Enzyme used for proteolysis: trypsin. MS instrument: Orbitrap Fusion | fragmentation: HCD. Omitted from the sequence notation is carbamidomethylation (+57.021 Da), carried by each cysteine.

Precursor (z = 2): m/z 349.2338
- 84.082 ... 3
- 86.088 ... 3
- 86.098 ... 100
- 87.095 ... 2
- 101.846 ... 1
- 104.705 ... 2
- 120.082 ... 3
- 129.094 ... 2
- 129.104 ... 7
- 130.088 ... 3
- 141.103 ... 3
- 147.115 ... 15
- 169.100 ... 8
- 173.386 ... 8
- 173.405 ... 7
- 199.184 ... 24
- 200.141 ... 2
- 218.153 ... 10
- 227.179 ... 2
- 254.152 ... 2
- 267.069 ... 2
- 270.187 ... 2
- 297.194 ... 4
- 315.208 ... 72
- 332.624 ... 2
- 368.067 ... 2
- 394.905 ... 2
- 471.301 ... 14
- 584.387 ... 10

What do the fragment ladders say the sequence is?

A precursor at m/z 349.2338 with charge 2+ means a neutral mass of 696.453 Da.

The y-ion series, read from the C-terminus, with a start of 19.018 (water plus a proton):
y1 147.115: +128.097 = K
y2 218.153: +71.038 = A
y3 315.208: +97.055 = P
y 471.301: +156.093 = a gap that fits R, or G + V (order open)
y 584.387: +113.086 = L/I
Beyond the last y ion, up to the whole peptide (MH+): 113.07 = L/I

These steps get as far as LL(156.093 Da)PAK, leaving the gaps open. I and L are not distinguished.

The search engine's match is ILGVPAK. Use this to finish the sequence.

156.093 Da is GV, whose residues add up to 156.090.
Peptide mass: 696.453 Da (calculated).

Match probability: 99%
Marked peaks: 147.115 y1+, 218.153 y2+, 315.208 y3+, 471.301 y5+, 584.387 y6+, 227.179 b2+, 129.104 y1-H2O+, 130.088 y1-NH3+, 200.141 y2-H2O+, 199.184 a2+, 141.103 int. PA-CO, 169.100 int. PA, 254.152 int. GVP, 270.187 int. LGV, 84.082 imm. K-NH3, 86.098 imm. L/I